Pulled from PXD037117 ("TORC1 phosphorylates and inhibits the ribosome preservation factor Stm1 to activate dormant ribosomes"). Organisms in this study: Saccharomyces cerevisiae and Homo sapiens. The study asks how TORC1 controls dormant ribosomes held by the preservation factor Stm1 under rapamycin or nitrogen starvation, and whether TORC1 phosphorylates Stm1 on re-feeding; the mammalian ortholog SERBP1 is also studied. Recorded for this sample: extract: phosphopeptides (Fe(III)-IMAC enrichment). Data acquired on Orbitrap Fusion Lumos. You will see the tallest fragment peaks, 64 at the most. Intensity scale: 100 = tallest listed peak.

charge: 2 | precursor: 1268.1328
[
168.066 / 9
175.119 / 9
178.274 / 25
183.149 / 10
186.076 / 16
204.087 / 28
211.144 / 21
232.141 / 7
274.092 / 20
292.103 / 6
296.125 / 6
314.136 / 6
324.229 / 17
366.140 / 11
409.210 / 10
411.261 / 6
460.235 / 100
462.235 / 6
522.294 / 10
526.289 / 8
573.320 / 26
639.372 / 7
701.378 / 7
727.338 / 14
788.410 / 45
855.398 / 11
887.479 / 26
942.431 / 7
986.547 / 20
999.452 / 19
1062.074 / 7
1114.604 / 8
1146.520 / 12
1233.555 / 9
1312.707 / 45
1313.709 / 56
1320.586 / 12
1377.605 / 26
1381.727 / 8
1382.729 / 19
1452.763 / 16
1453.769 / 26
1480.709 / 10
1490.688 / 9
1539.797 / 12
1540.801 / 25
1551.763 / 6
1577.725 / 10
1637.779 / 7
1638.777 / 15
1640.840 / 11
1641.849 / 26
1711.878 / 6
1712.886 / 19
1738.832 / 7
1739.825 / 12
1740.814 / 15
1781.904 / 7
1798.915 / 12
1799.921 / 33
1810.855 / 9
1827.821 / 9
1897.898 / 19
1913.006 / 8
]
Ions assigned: 175.119 = y1; 232.141 = y2; 296.125 = internal SEP-H2O; 314.136 = internal SEP; 324.229 = internal PLL; 411.261 = internal PLLS; 460.235 = y4; 526.289 = b5; 573.320 = y5; 639.372 = b6; 701.378 = y6; 788.410 = y7; 887.479 = y8; 986.547 = y9; 1114.604 = y10; 1312.707 = y12; 1313.709 = y12 13C; 1381.727 = y13-H3PO4; 1452.763 = y14-H3PO4; 1453.769 = y14-H3PO4 13C; 1539.797 = y15-H3PO4; 1637.779 = y15; 1640.840 = y16-H3PO4; 1711.878 = y17-H3PO4; 1738.832 = y16; 1739.825 = y16 13C; 1740.814 = y16 13C2; 1798.915 = y18-H3PO4
Call: VSEPLLSATSAS(ph)PTQVVSQLPMGR - 0.98
Elemental formula: C105H180N29O39PS
Precursor mass error: +2.3 ppm